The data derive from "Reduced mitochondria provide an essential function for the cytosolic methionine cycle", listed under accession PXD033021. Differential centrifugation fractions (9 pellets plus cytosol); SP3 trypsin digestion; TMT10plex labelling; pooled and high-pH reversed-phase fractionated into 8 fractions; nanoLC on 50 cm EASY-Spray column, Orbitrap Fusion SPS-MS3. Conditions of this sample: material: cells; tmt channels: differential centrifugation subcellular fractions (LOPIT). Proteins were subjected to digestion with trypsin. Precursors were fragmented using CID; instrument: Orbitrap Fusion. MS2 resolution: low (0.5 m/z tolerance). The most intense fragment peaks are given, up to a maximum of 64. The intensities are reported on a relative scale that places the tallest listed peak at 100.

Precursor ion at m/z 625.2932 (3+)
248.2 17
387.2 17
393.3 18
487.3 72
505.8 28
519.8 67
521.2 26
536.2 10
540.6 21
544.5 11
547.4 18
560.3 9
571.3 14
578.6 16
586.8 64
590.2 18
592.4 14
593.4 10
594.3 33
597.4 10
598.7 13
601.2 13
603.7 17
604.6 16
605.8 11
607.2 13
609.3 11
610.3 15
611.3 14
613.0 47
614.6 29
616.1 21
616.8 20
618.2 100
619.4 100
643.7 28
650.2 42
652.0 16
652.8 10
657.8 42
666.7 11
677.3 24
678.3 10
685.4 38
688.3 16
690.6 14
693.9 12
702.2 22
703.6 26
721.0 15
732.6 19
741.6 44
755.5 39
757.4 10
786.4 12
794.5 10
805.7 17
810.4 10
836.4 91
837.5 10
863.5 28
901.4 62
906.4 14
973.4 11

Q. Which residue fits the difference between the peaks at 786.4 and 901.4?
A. The spacing of 115.0 matches aspartate (D), whose residue mass is 115.0.

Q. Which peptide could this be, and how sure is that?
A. [+229.1629]-YPGAPADHWEC[+57.0215]WR [99%]

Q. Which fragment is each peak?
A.
b(1): 393.3
y(6)^2+: 487.3
b(8)^2+: 519.8
y(3): 521.2
b(9)^2+: 613.0
b(4): 618.2
y(4): 650.2
b(10)^2+: 677.3
y(12)^2+: 741.6
b(11)^2+: 757.4
b(6): 786.4
y(5): 836.4
y(5) M+1: 837.5
b(7): 901.4
y(6): 973.4

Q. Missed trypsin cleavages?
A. No.

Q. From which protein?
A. Fibronectin type-III domain-containing protein (PAPYR_7668, A0ABQ8UGD9), residues 256 to 268.